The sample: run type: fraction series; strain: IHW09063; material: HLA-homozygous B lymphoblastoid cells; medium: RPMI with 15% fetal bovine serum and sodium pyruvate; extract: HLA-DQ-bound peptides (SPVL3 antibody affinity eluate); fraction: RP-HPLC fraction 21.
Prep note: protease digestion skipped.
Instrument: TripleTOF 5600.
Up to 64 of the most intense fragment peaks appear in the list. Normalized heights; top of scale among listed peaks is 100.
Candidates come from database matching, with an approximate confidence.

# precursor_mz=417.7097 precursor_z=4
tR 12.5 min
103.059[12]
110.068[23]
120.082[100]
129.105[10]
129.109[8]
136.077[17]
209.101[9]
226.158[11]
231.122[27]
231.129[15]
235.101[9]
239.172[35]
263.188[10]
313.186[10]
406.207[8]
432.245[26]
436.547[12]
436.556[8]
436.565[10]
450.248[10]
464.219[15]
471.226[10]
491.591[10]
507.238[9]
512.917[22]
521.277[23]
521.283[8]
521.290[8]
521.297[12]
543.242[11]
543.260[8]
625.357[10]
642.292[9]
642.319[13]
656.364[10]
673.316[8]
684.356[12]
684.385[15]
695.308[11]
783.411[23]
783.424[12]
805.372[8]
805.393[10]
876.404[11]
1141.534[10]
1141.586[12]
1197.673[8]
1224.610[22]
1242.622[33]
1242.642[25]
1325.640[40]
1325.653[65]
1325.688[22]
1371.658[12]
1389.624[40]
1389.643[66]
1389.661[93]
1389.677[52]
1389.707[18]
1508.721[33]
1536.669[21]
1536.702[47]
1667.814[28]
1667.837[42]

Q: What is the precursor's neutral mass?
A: A neutral mass of 1666.810 Da follows from (m/z − 1.00728) × 4.

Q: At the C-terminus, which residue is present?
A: Leucine or isoleucine, written L/I.

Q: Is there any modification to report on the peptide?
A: Yes, it bears oxidation on M12.

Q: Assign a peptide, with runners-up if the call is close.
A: SPKHAYVKDDTM[Oxidation]FL 99%

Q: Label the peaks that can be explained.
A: imm(F) 120.082; b12 1389.643; b12-CH4SO 1325.653; b13 1536.702; b11 1242.622; a13 1508.721; precursor 1667.814; b4-H2O 432.245; b7 783.411; b13 3+ 512.917; b11-H2O 1224.610; imm(Y) 136.077; b10 1141.586; b12-H2O 1371.658; b6 684.356; b12 2+ 695.308; b4 450.248; b3 313.186; y5 642.292; b5 521.283

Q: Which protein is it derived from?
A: TNF receptor-associated factor 1 (TRAF1, Q13077), residues 395 to 408.

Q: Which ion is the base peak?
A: The peak at m/z 120.082 belongs to imm(F), i.e. the immonium ion of phenylalanine.

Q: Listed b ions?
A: b3, b4, b5, b6, b7, b10, b11, b12 and b13.

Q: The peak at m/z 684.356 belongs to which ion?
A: Identity of m/z 684.356: b6 - the first 6 residues (SPKHAY), charge 1+.